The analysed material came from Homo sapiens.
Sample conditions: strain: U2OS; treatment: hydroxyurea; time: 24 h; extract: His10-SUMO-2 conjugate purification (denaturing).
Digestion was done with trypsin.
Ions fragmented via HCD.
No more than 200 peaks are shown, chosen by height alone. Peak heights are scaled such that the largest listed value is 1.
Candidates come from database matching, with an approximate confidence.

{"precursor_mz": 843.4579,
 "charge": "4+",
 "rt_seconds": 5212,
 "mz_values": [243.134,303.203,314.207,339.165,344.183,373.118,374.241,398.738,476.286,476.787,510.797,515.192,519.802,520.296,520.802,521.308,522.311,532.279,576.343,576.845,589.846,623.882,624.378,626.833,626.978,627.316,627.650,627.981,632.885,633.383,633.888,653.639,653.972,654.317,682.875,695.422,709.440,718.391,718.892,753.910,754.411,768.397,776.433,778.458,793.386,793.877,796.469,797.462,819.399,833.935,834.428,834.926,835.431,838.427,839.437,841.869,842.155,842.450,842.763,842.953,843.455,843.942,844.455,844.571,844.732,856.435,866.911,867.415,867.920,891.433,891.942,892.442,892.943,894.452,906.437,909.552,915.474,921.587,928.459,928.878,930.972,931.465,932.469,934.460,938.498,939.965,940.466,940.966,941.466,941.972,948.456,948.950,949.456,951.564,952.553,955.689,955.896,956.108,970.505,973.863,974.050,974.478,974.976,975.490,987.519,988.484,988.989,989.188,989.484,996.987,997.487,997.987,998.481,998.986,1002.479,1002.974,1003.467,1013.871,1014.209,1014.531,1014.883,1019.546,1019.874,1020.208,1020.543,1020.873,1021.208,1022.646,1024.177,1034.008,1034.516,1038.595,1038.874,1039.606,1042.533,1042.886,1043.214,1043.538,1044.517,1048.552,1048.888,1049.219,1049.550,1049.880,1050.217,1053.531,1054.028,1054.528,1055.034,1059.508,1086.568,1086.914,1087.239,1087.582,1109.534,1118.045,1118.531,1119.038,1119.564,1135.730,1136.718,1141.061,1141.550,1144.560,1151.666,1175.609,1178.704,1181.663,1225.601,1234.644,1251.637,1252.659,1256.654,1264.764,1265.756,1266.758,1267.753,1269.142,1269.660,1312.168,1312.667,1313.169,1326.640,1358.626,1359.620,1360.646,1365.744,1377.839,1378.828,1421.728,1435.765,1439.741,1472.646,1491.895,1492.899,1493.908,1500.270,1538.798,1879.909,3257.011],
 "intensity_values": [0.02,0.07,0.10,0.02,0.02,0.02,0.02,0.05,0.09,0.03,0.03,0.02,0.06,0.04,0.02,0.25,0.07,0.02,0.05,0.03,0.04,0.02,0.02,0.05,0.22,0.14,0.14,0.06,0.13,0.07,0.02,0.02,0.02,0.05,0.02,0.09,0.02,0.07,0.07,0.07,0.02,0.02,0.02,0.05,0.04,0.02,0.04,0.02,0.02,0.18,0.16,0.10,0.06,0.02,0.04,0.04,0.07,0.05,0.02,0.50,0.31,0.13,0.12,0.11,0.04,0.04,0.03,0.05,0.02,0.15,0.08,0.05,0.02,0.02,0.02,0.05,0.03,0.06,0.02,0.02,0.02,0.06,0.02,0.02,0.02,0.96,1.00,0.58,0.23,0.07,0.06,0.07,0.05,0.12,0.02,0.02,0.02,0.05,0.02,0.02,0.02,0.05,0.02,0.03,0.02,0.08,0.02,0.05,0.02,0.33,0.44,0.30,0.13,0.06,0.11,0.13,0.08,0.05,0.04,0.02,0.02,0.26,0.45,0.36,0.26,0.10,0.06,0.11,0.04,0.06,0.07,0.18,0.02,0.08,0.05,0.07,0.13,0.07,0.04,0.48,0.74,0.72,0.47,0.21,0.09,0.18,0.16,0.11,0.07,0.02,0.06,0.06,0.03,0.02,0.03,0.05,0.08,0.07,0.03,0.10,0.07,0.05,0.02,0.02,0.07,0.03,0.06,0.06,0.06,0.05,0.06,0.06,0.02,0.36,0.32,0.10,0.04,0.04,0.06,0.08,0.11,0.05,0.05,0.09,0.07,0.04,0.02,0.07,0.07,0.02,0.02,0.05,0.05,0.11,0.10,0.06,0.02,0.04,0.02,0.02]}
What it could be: {"LLSPGARLITIEINPDC(cam)AAITQRMVDFAGVK with an M+1 precursor": "very likely, 90%"}
PTMs: carbamidomethylation on C17
Explained intensity: 61%
Cleavages seen: 18 of 30
Fragment ions: 940.466 y17^2 13C, 939.965 y17^2, 1048.888 y29^3 13C, 1049.219 y29^3 13C2, 940.966 y17^2 13C2, 1048.552 y29^3, 1049.550 y29^3 13C3, 1019.874 y28^3 13C, 997.487 y18^2 13C, 1020.208 y28^3 13C2, 1264.764 b12, 996.987 y18^2, 997.987 y18^2 13C2, 1019.546 y28^3, 1020.543 y28^3 13C3, 521.308 y5, 941.466 y17^2 13C3, 626.978 y17^3, 833.935 y15^2, 1053.531 y19^2, 1054.028 y19^2 13C, 891.433 y16^2, 627.316 y17^3 13C, 627.650 y17^3 13C2, 998.481 y18^2 13C3, 632.885 b12^2, 1022.646 b10, 1491.895 b14, 1054.528 y19^2 13C2, 314.207 b3, 1492.899 b14 13C, 1135.730 b11, 695.422 b7, 988.484 y18-NH3^2, 891.942 y16^2 13C, 522.311 y5 13C, 718.391 y13^2, 633.383 b12^2 13C, 303.203 y3, 753.910 y14^2, 1377.839 b13, 718.892 y13^2 13C, 1055.034 y19^2 13C3, 931.465 y17-NH3^2, 1251.637 y11, 1493.908 b14 13C2, 627.981 y17^3 13C3, 921.587 b9, 892.442 y16^2 13C2, 1234.644 y11-NH3, 1118.045 y20^2, 1044.517 y19-H2O^2, 1109.534 y20-NH3^2, 1435.765 y13, 892.943 y16^2 13C3, 374.241 y4, 344.183 int TIE, 988.989 y18-NH3^2 13C, 623.882 b12-H2O^2, 243.134 int IE, 754.411 y14^2 13C, 515.192 int PDC(cam)AA, 989.484 y18-NH3^2 13C2, 930.972 y17-H2O^2, 633.888 b12^2 13C2, 373.118 int PDC(cam), 682.875 y12^2